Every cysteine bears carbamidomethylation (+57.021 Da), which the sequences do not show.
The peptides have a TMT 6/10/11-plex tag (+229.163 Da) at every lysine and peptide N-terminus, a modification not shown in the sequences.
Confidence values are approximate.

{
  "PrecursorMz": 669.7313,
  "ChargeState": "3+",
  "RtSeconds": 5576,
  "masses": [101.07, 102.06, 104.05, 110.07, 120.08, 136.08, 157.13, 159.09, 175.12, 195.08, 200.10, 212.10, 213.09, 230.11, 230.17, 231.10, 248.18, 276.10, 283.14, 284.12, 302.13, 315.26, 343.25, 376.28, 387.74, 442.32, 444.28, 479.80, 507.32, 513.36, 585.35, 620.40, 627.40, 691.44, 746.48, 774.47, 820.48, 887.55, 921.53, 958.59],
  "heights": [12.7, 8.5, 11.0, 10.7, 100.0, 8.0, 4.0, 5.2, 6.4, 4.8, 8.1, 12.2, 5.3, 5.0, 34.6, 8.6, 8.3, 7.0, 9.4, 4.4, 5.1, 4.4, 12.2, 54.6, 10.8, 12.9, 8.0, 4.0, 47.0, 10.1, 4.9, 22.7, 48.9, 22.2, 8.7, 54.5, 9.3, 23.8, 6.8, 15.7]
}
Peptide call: LVANFLAQTEALMK 99%
Modified residues: only the fixed ones
Monoisotopic mass: 2006.1640 Da
Precursor mass error: +4.0 ppm
Source protein: Glucose-6-phosphate isomerase (GPI, I3KPD3)
Neutral mass: 2006.172 Da
What each peak is: 376.28 -> y1, 507.32 -> y2, 620.40 -> y3, 691.44 -> y4, 820.48 -> y5, 921.53 -> y6, 343.25 -> b1, 442.32 -> b2, 513.36 -> b3, 627.40 -> b4, 774.47 -> b5, 887.55 -> b6, 958.59 -> b7, 315.26 -> a1, 746.48 -> a5, 200.10 -> int. AQ, 212.10 -> int. QT-H2O, 213.09 -> int. TE-H2O, 230.11 -> int. QT, 231.10 -> int. TE, 284.12 -> int. TEA-H2O, 302.13 -> int. TEA, 101.07 -> imm Q, 102.06 -> imm E, 104.05 -> imm M, 120.08 -> imm F, 230.17 -> cleaved tag

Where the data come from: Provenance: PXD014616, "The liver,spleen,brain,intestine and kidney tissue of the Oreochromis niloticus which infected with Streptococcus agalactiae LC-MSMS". The origin of the sample is Oreochromis niloticus niloticus. Experimental condition: fraction: 10. Peptides were produced with trypsin as the protease. Acquisition details: instrument Q Exactive, fragmentation HCD.